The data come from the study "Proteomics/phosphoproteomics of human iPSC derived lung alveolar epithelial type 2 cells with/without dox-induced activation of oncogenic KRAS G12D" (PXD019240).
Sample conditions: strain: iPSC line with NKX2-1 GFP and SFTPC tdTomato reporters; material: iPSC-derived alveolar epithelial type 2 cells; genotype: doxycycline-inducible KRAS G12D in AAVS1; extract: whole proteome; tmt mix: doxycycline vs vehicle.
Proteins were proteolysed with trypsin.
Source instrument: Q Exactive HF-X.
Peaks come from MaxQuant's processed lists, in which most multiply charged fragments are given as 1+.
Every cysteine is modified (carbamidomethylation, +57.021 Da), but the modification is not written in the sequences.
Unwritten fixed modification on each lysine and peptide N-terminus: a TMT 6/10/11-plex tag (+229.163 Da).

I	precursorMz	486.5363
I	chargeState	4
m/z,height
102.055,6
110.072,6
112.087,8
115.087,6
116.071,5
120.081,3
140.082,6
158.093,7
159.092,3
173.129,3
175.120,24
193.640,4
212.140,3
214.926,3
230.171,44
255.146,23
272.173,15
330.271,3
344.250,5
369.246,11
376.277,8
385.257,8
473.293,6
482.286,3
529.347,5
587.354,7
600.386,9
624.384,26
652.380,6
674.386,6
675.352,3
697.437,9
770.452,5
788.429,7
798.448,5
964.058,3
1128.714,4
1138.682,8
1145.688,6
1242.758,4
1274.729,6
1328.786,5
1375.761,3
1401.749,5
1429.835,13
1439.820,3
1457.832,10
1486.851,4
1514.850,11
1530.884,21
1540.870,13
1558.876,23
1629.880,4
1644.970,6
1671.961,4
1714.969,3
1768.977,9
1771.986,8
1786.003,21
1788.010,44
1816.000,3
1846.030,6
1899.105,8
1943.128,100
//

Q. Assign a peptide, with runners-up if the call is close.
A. RPWEKNSTTLPR
How sure: very strong

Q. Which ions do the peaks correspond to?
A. 102.055 imm(E), 112.087 imm(R-NH3), 158.093 y1-NH3, 159.092 imm(W), 175.120 y1, 193.640 b1²⁺, 230.171 tag ion, 255.146 y2-NH3, 272.173 y2, 385.257 y3, 482.286 parent-NH3⁴⁺, 587.354 y5, 652.380 b3-NH3, 674.386 y6, 770.452 a4, 788.429 y7, 798.448 b4, 1138.682 b5-NH3, 1145.688 y8, 1274.729 y9, 1429.835 a8, 1439.820 b8-H2O, 1457.832 b8, 1530.884 a9, 1540.870 b9-H2O, 1558.876 b9, 1671.961 b10, 1943.128 parent

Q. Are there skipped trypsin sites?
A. 1, after K5.

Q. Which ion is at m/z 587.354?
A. m/z 587.354 corresponds to y5, i.e. the last 5 residues (TTLPR), charge 1+.

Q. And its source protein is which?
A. Vasodilator-stimulated phosphoprotein (VASP, P50552), residues 308 to 319.

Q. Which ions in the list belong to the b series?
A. b1, b4, b8, b9 and b10.